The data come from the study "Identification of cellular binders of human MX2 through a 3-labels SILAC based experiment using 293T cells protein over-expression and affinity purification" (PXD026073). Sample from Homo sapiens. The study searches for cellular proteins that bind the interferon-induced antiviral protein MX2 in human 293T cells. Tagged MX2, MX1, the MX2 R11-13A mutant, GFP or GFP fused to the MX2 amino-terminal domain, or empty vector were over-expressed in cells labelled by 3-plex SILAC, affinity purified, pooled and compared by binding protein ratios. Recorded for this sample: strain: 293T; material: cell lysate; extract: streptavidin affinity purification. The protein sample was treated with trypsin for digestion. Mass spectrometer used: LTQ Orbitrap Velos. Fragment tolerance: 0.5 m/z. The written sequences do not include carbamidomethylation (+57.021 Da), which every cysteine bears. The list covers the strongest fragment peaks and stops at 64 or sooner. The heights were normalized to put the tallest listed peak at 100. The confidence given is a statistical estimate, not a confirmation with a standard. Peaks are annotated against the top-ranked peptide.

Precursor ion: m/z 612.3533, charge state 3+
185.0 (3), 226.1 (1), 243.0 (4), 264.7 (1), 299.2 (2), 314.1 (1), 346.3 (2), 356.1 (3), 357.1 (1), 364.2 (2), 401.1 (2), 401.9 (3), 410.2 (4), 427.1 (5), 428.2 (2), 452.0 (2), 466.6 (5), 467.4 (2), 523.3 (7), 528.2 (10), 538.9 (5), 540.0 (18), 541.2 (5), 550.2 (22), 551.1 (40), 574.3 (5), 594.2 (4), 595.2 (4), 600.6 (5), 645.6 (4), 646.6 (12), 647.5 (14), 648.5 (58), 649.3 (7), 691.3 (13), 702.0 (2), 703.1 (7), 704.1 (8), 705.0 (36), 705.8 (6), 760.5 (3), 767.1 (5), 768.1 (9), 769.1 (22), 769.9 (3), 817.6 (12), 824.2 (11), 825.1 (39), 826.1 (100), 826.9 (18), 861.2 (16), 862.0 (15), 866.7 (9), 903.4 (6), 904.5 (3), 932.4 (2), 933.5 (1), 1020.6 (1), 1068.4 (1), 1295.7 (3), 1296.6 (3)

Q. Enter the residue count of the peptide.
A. It contains 15 residues.

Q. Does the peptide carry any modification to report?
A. The answer is yes: a heavy SILAC label on K7, a heavy SILAC label on K9 and a heavy SILAC label on R15.

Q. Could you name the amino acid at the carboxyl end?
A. Arginine (R).

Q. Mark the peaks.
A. y6++ at 410.2; y14++ at 861.2; b5+ at 574.3; b11++ at 647.5; b12++ +I at 704.1; b13++ +L at 760.5; y13+++ or b14+++ at 551.1; y13++ or b14++ at 826.1

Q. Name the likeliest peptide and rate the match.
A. LAEPYGK[Label:13C(6)15N(2)]IK[Label:13C(6)15N(2)]NYILMR[Label:13C(6)15N(4)]
Confidence in the match: near certain, 98%

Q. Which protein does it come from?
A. Matrin-3 (MATR3, P43243), residues 516 to 530.